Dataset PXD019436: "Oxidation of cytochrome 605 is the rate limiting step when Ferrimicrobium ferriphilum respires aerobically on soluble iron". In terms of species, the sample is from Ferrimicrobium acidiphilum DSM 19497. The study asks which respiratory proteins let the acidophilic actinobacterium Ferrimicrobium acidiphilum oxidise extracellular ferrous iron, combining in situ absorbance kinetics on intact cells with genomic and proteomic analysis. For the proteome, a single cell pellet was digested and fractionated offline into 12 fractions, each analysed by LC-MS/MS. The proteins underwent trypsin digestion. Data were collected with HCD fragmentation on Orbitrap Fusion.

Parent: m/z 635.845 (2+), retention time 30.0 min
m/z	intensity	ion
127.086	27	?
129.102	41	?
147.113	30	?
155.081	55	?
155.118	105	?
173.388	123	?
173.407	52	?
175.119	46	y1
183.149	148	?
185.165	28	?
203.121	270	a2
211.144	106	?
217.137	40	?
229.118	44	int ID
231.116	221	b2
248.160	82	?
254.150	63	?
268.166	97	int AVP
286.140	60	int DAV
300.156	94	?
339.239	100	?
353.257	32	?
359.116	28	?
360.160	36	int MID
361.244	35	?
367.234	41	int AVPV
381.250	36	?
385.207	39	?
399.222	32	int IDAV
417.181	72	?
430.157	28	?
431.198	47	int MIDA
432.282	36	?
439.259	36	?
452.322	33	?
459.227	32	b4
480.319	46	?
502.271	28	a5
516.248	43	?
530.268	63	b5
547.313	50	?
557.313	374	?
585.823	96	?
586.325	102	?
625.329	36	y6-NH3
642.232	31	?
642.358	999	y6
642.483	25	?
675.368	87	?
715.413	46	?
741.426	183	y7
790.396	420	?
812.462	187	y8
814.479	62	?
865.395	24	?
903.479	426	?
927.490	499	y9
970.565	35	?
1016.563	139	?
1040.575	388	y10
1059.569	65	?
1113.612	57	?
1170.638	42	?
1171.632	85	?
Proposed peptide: VMIDAVPVAAER (0.99)
Formula: C55H95N15O17S | Theoretical neutral mass: 1269.6751 Da | Matched intensity: 47% | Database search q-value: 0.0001 | Protein match: Folylpolyglutamate synthase (fgs, A0A0D8FXS4) | Protein positions: 85-96 | Protein's organism: Ferrimicrobium acidiphilum | Measured neutral mass: 1269.675 Da | Order not shown by the fragments: V1-M2, P7-E11
Apparently also in the isolation window: GELGVVVNNLQK, 2+, precursor 635.36. Ions: y1 147.113, b3 300.156, y6 715.413, y7 814.479, y9 970.565